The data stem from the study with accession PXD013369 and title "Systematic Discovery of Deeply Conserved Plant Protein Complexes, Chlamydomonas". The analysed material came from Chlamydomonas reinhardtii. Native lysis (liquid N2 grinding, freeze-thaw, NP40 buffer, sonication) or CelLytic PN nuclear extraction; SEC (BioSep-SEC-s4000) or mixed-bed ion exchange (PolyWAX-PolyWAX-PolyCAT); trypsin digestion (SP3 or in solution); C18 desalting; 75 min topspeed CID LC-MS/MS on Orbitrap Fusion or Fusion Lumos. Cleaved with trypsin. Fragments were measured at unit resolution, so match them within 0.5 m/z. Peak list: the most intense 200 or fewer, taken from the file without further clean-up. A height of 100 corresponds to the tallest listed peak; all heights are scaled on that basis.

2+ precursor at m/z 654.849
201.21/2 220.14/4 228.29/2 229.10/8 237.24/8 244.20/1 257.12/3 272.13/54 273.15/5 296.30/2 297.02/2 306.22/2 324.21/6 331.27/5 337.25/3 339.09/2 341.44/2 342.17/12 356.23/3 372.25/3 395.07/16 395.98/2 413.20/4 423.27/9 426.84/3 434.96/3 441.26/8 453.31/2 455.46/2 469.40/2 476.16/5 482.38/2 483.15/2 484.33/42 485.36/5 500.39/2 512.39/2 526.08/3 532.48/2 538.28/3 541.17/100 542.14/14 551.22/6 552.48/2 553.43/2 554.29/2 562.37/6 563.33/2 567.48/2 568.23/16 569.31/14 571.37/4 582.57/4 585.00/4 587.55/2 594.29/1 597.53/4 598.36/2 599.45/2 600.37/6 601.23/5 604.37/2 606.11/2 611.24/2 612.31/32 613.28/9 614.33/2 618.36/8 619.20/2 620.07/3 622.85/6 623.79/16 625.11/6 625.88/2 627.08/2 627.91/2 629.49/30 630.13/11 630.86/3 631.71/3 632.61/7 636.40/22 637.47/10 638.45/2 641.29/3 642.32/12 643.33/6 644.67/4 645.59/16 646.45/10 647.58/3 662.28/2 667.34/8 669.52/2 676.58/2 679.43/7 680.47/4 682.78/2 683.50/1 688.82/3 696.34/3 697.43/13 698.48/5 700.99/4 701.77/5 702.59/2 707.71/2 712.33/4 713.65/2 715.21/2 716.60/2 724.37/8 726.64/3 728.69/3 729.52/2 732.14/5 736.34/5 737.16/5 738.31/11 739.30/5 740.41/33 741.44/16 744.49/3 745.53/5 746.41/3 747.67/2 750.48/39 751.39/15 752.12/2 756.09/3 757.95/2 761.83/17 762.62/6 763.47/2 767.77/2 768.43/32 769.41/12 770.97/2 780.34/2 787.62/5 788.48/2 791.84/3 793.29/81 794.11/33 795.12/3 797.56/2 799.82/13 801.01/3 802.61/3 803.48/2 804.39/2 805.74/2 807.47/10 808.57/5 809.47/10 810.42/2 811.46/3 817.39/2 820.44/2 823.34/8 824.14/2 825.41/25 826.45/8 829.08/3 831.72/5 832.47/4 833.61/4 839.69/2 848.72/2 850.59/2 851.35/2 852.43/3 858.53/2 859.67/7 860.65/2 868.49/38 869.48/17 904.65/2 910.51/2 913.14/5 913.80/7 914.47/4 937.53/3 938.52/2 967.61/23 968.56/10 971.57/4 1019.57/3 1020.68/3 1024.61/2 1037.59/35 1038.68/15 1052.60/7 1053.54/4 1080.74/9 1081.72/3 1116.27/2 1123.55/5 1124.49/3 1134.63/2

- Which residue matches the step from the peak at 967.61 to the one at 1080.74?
  Gap: 113.13 | Match: leucine or isoleucine (L/I) | Residue mass: 113.08

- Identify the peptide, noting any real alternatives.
  EVIVQQAGPDPR
Est. probability: 99%

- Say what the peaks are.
  229.10 is b2; 272.13 is y2; 324.21 is b3-H2O; 342.17 is b3; 423.27 is b4-H2O; 441.26 is b4; 484.33 is y4; 485.36 is y4 13C; 541.17 is y5; 542.14 is y5 13C; 612.31 is y6; 613.28 is y6 13C; 679.43 is b6-H2O; 697.43 is b6; 698.48 is b6 13C; 740.41 is y7; 741.44 is y7 13C; 750.48 is b7-H2O; 768.43 is b7; 769.41 is b7 13C; 807.47 is b8-H2O; 825.41 is b8; 826.45 is b8 13C; 868.49 is y8; 869.48 is y8 13C; 967.61 is y9; 968.56 is y9 13C; 1019.57 is b10-H2O; 1020.68 is b10-H2O 13C; 1037.59 is b10; 1038.68 is b10 13C; 1080.74 is y10; 1081.72 is y10 13C; 1134.63 is b11